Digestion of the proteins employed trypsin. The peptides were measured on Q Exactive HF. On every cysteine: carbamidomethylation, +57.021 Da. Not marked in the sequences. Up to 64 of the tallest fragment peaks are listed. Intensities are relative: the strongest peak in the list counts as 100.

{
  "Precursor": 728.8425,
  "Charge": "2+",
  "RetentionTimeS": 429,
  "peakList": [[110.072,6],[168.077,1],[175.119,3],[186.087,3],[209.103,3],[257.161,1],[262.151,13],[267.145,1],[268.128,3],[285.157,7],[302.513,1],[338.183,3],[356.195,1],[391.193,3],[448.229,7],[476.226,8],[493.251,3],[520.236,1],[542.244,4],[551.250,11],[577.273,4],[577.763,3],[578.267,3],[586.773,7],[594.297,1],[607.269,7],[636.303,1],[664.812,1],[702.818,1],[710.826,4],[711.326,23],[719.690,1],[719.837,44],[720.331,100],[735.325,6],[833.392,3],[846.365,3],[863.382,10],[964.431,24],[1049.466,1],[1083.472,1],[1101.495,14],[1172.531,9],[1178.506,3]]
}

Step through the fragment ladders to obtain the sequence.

Precursor neutral mass is 1455.670 Da (m/z 728.8425, charge state 2+).

Take water plus a proton (19.018) as the start and read the y series from the C-terminus:
y1 175.119: +156.101 = R
y2 262.151: +87.032 = S
y3 391.193: +129.042 = E
y4 520.236: +129.043 = E
y5 607.269: +87.033 = S
y6 735.325: +128.056 = Q
y7 863.382: +128.057 = Q
y8 964.431: +101.049 = T
y9 1101.495: +137.064 = H
y10 1172.531: +71.036 = A
How far from the last y ion to MH+? 284.15 = possibly F + H, or Q + R (order not shown)

Start at 1.007 (a proton) and follow the b series from the N-terminus:
b2 186.087: +185.080 = possibly A + N, or G + Q (order not shown)
b3 285.157: +99.070 = V
b4 356.195: +71.038 = A
b5 493.251: +137.056 = H
b6 594.297: +101.046 = T

The steps fix [gap 185.080]VAHTQQSEESR, where a mass stands for residues that they leave open.

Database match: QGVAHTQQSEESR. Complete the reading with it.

The gap of 185.080 is QG, calculated 185.080.
The peptide's calculated mass is 1455.670 Da.

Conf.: firm, 99%
Marked peaks:
175.119: y1
262.151: y2
391.193: y3
520.236: y4
607.269: y5
735.325: y6
863.382: y7
964.431: y8
1101.495: y9
551.250: y9 2+
1172.531: y10
586.773: y10 2+
636.303: y11 2+
664.812: y12 2+
186.087: b2
285.157: b3
356.195: b4
493.251: b5
594.297: b6
846.365: y7-NH3
1083.472: y9-H2O
542.244: y9-H2O 2+
577.763: y10-H2O 2+
168.077: b2-H2O
267.145: b3-H2O
268.128: b3-NH3
338.183: b4-H2O
476.226: b5-NH3
577.273: b6-NH3
833.392: b8-NH3
1049.466: b10-NH3
1178.506: b11-NH3
257.161: a3
719.837: precursor-H2O 2+
720.331: precursor-NH3 2+
209.103: internal AH
110.072: Imm-H
578.267: y10-H2O 2+ M+1